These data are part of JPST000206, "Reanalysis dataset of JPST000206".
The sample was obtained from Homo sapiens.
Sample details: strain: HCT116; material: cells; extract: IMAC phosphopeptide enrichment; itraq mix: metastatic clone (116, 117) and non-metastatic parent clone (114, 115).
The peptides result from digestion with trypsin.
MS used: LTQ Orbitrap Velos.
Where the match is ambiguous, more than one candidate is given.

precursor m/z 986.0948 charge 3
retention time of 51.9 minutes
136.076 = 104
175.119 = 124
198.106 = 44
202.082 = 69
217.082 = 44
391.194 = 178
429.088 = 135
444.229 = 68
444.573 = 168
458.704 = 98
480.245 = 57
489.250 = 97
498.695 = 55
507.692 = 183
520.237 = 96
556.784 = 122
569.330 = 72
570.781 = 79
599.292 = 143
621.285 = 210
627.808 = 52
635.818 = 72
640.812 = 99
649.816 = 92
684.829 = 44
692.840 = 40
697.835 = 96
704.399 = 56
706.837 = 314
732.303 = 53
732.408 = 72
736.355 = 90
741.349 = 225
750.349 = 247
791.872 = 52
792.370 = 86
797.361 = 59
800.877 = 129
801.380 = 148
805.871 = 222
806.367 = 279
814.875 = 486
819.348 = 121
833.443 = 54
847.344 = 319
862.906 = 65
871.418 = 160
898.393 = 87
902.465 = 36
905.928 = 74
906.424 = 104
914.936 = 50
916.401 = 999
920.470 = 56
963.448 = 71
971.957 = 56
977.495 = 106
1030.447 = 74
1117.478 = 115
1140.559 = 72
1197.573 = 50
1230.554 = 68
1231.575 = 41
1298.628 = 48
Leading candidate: [iTRAQ4plex]-RGPNYTSGYGTNSELSNPS[Phospho]ETESER (0.80) or [iTRAQ4plex]-RGPNYTSGYGTNSELSNPSET[Phospho]ESER (0.20)
These differ only in where the modification sits.
From protein: RNA-binding protein FXR1 (FXR1, P51114) | Residues: 391-415
Ions assigned, assuming the first: 136.076 Imm-Y, 175.119 y1+, 202.082 internal-NS, 217.082 internal-SE, 391.194 y3+, 458.704 y8-H3PO4++, 480.245 b8-H2O++, 489.250 b8++, 507.692 y8++, 520.237 y4+, 569.330 b4+, 570.781 b9++, 599.292 b10++, 621.285 y5+, 640.812 b11-H2O++, 649.816 b11++, 697.835 b12-H2O++, 706.837 b12++, 741.349 b13-H2O++, 805.871 b14-H2O++, 806.367 b14-NH3++, 814.875 b14++, 819.348 y7-H3PO4+, 833.443 b6+, 862.906 b15-NH3++, 871.418 b15++, 902.465 b7-H2O+, 905.928 b16-H2O++, 906.424 b16-NH3++, 914.936 b16++, 916.401 y8-H3PO4+, 920.470 b7+, 963.448 b17-NH3++, 971.957 b17++, 977.495 b8+, 1030.447 y9-H3PO4+, 1117.478 y10-H3PO4+, 1140.559 b9+, 1197.573 b10+, 1230.554 y11-H3PO4+, 1231.575 y11-H3PO4+ 13C, 1298.628 b11+